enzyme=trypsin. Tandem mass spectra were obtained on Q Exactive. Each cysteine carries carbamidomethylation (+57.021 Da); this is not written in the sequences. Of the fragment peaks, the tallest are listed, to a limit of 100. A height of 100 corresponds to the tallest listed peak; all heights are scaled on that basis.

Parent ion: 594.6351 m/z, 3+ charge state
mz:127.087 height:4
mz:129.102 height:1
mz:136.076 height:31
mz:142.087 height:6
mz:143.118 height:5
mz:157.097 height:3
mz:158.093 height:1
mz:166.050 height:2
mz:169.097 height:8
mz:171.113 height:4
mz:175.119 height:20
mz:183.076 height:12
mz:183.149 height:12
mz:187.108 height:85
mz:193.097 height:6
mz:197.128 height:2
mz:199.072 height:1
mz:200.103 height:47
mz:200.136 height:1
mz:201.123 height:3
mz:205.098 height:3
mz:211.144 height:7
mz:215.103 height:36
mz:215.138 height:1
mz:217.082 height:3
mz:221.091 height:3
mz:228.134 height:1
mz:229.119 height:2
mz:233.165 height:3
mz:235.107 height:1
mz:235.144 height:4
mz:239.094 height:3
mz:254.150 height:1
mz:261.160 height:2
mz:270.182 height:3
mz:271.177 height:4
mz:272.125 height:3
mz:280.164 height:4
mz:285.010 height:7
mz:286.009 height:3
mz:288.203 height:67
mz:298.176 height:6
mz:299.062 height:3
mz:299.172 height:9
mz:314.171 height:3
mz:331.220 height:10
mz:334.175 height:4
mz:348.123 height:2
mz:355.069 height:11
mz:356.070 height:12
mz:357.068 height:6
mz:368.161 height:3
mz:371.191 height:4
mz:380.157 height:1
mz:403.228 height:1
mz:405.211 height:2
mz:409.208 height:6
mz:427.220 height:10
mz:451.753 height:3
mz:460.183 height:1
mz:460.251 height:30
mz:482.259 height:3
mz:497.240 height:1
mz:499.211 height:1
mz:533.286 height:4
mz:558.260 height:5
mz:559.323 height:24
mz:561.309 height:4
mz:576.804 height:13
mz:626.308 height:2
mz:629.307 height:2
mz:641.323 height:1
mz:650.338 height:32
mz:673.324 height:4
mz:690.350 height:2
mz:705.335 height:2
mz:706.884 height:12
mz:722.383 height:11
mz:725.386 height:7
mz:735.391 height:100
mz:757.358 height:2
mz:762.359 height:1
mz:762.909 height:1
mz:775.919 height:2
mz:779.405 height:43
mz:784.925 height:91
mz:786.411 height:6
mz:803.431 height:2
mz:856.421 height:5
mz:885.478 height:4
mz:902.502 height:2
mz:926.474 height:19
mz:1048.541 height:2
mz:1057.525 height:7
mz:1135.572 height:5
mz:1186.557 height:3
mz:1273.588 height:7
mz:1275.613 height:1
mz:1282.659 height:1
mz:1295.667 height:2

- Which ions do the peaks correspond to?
  175.119 → y1 +R
288.203 → y2 +L
403.228 → y3 +D
460.251 → y4 +G
559.323 → y5 +V
280.164 → y5^2
722.383 → y6 +Y
779.405 → y7 +G
926.474 → y8 +F
1186.557 → y10 +EM
1273.588 → y11 +S
200.103 → b2 +AQ
299.172 → b3 +V
725.386 → b7
856.421 → b8 +M
158.093 → y1-NH3
183.076 → b2-NH3
271.177 → a3
272.125 → internal-VGD
298.176 → internal-PLS
348.123 → internal-SEM
368.161 → internal-FGY
427.220 → internal-PLSE
558.260 → internal-PLSEM
136.076 → Y immonium

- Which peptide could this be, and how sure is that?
  AQVPLSEMFGYVGDLR - 99%
Apparently also in the isolation window: DVVGLFSYVIETERR (3+, m/z 594.99): b2 215.103, b3 314.171, y2 331.220, b4 371.191, y4 561.309, y5 690.350, y7 902.502